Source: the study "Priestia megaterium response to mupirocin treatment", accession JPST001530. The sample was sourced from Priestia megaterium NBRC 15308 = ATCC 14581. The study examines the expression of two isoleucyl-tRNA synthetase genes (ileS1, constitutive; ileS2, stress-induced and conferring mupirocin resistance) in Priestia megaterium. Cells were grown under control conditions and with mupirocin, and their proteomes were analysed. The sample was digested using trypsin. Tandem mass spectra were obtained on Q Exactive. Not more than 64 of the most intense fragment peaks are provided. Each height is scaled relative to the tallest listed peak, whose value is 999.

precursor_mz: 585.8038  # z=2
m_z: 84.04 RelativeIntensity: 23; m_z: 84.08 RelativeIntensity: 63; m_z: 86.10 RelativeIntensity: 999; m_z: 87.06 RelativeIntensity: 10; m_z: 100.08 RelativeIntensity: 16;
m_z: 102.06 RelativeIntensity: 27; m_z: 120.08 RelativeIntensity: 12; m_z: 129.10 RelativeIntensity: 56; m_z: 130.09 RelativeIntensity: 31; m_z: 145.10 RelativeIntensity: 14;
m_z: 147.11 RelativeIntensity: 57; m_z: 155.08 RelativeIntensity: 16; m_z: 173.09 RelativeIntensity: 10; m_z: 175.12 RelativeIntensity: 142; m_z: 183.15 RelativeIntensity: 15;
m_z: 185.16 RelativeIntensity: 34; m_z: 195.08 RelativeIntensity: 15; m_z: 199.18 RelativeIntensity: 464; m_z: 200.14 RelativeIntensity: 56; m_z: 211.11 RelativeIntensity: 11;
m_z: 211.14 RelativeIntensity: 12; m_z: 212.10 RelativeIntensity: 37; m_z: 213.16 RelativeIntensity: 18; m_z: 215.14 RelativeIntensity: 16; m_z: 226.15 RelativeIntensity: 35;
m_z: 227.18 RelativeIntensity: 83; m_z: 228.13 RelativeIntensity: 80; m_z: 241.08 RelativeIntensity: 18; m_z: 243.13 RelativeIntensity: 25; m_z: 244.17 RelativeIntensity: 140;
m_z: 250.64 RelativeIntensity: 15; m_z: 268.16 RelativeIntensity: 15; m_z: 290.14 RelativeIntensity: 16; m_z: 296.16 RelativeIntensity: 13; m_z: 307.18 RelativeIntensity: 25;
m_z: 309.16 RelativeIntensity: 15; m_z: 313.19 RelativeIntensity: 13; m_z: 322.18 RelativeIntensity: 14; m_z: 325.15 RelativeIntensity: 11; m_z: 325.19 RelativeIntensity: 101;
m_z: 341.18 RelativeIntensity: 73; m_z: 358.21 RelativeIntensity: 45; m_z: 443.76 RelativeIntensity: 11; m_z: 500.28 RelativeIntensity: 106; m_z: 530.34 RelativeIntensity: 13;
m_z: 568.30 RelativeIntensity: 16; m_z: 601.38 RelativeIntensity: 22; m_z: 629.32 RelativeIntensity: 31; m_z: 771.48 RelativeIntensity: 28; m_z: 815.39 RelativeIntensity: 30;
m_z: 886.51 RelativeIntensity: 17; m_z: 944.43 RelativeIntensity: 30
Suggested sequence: IIEGEEPLDR (confidence 99%)
Modifications: none
Calculated monoisotopic mass: 1169.5928 Da
Error: +0.2 ppm
Intensity explained: 63%
Cleavages seen: 6 of 9
From protein: S1 RNA binding domain protein (BG04_2510, A0A0B6AUT3)
Organism: Priestia megaterium
Precursor neutral mass: 1169.593 Da
Residues the ladder does not order: G4-E5, P7-L8
Identified fragments: 86.10 (immonium L/I); 199.18 (a2); 175.12 (y1); 500.28 (y4); 227.18 (b2); 629.32 (y5); 815.39 (y7); 944.43 (y8); 102.06 (immonium E); 243.13 (int. IE); 84.04 (immonium E-H2O); 290.14 (y2); 215.14 (int. IE-CO); 183.15 (int. PL-CO); 211.14 (int. PL)